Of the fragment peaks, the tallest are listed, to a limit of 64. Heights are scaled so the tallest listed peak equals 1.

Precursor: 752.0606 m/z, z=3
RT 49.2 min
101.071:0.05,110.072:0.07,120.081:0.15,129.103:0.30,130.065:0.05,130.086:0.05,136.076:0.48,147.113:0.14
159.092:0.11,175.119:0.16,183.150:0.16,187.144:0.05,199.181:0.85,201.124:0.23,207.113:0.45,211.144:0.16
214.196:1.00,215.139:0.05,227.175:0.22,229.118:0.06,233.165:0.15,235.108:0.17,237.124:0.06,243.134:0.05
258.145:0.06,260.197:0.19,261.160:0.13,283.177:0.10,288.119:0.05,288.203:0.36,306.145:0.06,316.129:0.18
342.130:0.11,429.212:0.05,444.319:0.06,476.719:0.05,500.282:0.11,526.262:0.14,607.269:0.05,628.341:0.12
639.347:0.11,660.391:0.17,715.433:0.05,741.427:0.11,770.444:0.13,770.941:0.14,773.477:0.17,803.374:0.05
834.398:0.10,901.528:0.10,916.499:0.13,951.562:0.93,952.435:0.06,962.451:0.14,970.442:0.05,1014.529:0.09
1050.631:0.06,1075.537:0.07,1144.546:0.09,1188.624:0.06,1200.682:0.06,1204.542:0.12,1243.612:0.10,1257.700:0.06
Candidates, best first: {"M[Oxidation]QHSLAGQTYAVPLIQPDLR": "90%"}
Elemental formula: C99H160N28O30S
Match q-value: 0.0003
Order taken from the database: M1-T9, Y10-A11, P13-L14, P17-D18
Peaks accounted for:
  175.119 y1
  288.203 y2
  500.282 y4
  628.341 y5
  741.427 y6
  951.562 y8
  1050.631 y9
  970.442 b9
  1204.542 b11
  952.435 b9-H2O
  476.719 b9-H2O++
  101.071 immonium Q
  110.072 immonium H
  136.076 immonium Y

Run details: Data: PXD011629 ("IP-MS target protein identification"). Conditions of this sample: material: SDS-PAGE gel band of immunoprecipitate; treatment: immunoprecipitation with monoclonal antibody; extract: antibody pull-down, in-gel digest. Digestion of the proteins employed trypsin. Precursors were fragmented using HCD.